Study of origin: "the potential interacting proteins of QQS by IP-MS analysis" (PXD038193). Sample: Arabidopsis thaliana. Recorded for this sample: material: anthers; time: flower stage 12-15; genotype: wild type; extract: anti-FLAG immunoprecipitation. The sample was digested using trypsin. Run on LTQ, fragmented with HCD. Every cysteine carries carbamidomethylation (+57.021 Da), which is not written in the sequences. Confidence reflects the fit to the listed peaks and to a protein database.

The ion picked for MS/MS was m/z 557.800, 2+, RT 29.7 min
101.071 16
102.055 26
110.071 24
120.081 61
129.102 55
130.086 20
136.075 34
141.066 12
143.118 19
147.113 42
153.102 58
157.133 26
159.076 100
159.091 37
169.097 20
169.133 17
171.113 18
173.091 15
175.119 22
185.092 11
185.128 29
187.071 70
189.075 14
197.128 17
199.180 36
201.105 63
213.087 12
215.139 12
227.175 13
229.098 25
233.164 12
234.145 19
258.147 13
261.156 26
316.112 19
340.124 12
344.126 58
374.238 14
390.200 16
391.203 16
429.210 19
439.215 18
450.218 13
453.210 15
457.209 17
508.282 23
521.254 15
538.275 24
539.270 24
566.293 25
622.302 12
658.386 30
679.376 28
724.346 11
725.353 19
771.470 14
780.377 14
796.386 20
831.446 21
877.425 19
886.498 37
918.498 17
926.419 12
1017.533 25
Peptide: PMDIVGQLNK (0.99)
PTMs: none | Elemental formula: C48H83N13O15S | Theoretical neutral mass: 1113.5852 Da | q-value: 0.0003 | Neutral mass: 1113.585 Da
Peak annotations: 101.071 [imm Q], 129.102 [y1-H2O], 130.086 [y1-NH3], 147.113 [y1], 201.105 [a2], 229.098 [b2], 261.156 [y2], 344.126 [b3], 374.238 [y3], 457.209 [b4], 658.386 [y6], 771.470 [y7], 886.498 [y8], 1017.533 [y9]